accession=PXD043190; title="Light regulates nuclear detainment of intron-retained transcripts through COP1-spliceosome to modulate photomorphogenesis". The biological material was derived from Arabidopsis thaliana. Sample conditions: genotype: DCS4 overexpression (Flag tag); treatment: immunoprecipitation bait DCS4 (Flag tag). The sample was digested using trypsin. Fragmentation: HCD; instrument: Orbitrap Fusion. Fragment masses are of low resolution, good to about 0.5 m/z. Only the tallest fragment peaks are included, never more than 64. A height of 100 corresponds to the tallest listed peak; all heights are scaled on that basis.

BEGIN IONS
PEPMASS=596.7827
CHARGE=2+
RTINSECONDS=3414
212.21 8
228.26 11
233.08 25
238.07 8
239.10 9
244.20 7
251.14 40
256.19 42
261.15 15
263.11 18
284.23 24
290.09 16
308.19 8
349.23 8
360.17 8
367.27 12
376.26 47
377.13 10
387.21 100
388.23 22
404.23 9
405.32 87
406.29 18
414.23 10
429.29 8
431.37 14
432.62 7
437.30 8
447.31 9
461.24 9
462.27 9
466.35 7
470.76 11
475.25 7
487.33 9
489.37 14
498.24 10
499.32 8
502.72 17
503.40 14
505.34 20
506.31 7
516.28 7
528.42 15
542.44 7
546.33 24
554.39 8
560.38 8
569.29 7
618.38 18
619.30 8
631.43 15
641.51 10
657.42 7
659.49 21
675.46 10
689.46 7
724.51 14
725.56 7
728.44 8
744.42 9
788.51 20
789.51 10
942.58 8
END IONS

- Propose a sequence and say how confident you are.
  AVLM[Oxidation]DLEPGTM (confidence 0.99)

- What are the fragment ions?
  251.14 = y2; 256.19 = a3; 284.23 = b3; 308.19 = y3; 405.32 = y4; 406.29 = y4 isotope; 431.37 = b4; 516.28 = y5-H2O; 528.42 = b5-H2O; 546.33 = b5; 631.43 = a6; 641.51 = b6-H2O; 659.49 = b6; 744.42 = y7-H2O; 788.51 = b7; 789.51 = b7 isotope; 942.58 = b9

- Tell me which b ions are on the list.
  b3, b4, b5, b6, b7 and b9.